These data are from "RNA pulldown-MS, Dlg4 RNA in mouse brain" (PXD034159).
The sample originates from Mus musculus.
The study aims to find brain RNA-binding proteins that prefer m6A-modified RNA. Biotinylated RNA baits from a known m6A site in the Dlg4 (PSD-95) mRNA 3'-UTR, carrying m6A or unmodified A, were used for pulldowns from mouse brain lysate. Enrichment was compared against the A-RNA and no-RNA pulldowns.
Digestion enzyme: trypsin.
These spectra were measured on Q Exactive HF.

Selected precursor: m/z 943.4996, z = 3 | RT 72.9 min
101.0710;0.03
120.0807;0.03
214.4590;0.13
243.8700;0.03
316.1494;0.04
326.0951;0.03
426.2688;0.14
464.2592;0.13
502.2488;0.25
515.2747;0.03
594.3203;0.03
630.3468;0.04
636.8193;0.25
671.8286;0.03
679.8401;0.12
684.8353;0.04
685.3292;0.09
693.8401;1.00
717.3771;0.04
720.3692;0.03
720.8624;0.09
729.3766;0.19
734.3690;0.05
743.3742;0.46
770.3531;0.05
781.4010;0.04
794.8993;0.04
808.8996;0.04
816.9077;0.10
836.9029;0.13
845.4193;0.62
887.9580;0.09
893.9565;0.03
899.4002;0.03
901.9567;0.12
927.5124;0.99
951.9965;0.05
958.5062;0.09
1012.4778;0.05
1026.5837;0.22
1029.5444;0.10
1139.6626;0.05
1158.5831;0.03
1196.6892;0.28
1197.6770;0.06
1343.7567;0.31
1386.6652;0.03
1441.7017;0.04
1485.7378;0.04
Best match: TELHLNHLAENNVFGIVPLSKPEEK
Confidence in the match: confident
Runners-up: none
Modified residues: none
Chemical formula: C127H202N34O39
Calculated mass: 2827.4868 Da
Matched intensity: 82%
Backbone bonds with an ion: 15 of 24
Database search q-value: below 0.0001
Protein match: Unconventional myosin-XVIIIa (Myo18a, Q9JMH9)
Position in protein: 611-635
Organism: Mus musculus
Order taken from the database: T1-L5, N6-H7, P18-L19, P22-K25
Peak labels:
mz,ion
120.0807,immonium F
426.2688,internal PLSK
464.2592,y8^2
502.2488,y4
515.2747,b9^2
594.3203,b5
630.3468,y5
636.8193,b11^2
684.8353,b12-H2O^2
685.3292,b12-NH3^2
693.8401,b12^2
717.3771,y6
734.3690,b13-H2O^2
743.3742,b13^2
816.9077,b14^2
836.9029,b15-NH3^2
845.4193,b7
901.9567,b16^2
927.5124,y8
958.5062,b8
1026.5837,y9
1029.5444,b9
1139.6626,y10
1158.5831,b10
1196.6892,y11
1343.7567,y12
1386.6652,b12
1485.7378,b13